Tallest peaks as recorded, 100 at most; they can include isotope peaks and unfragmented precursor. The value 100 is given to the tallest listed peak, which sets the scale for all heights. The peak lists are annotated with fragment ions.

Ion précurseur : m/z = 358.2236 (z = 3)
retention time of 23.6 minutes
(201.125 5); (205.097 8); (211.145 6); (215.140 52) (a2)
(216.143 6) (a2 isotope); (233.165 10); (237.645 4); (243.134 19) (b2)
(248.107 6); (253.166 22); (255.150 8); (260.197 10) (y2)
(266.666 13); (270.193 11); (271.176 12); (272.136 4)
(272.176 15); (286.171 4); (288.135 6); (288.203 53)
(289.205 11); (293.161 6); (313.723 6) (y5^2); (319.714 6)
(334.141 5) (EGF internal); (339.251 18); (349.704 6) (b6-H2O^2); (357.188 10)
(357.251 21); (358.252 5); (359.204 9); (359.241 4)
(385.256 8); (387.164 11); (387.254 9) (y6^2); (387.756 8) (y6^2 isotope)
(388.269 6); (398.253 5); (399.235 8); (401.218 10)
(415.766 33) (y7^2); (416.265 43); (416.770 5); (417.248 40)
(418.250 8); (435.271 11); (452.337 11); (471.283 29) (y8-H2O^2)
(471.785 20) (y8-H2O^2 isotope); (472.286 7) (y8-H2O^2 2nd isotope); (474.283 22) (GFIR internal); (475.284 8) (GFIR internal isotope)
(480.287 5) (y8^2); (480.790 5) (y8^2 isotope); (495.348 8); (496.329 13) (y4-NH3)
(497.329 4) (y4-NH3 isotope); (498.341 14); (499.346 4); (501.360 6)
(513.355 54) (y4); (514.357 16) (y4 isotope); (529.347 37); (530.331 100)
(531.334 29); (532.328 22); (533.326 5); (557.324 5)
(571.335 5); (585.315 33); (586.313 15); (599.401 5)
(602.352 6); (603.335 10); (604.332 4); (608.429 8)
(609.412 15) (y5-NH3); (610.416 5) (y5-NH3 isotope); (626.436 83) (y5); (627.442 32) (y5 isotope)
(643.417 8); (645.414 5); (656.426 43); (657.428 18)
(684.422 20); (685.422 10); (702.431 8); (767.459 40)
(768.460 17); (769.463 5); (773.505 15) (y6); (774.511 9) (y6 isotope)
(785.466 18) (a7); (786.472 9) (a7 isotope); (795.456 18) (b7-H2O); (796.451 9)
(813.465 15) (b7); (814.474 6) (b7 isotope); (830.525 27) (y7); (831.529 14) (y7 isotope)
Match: LEGFIRPIK 99%
Molecular formula: C51H85N13O12
Monoisotopic mass: 1071.6441 Da
Error: +4.6 ppm
Bond coverage: 6 of 8
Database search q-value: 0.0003
Source protein: Cathepsin L-like proteinase (LOC113511010, A0A6J1WAM9)
Observed mass: 1071.649 Da
Order not fixed by the main ion series: R6-P7, I8-K9

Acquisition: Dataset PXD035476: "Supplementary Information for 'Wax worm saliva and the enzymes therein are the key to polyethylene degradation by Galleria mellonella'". The sample analysed here came from Galleria mellonella. Recorded for this sample: material: saliva; time: larva; medium: beeswax. Proteolytic enzyme: trypsin. Instrument = Q Exactive HF.